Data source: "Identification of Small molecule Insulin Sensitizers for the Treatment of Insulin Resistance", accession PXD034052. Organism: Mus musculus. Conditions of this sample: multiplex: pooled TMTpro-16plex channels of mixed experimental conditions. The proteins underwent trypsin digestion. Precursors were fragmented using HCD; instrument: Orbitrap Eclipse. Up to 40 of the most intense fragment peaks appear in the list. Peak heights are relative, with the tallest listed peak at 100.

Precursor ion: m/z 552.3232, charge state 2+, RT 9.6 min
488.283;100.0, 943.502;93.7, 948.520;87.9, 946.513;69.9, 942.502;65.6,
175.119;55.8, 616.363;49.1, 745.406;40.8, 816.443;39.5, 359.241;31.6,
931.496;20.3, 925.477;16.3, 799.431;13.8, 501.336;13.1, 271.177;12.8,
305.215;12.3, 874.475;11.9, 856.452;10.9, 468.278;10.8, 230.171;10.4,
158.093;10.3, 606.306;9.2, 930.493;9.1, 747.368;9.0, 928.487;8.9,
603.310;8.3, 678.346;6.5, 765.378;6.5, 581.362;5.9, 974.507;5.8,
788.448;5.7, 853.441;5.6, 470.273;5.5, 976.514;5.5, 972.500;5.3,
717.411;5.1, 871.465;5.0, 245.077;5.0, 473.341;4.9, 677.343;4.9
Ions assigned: 175.119 is y1 | 359.241 is y3 | 488.283 is y4 | 603.310 is y5 | 501.336 is b2 | 616.363 is b3 | 745.406 is b4 | 816.443 is b5 | 158.093 is y1-NH3 | 271.177 is y2-NH3 | 470.273 is y4-H2O | 473.341 is a2 | 717.411 is a4 | 788.448 is a5 | 245.077 is int DE | 305.215 is cleaved tag
Proposed peptide: [+304.2071]-PVDEALR (very high)
Mods: a TMTpro tag on the N-terminus
Chemical formula: C42[13C]7H83N11[15N]2O15
Error: +1.0 ppm
Bonds covered: 5 of 6
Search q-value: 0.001
Taxon: Mus musculus
Neutral mass: 1102.632 Da
Order taken from the database: P1-V2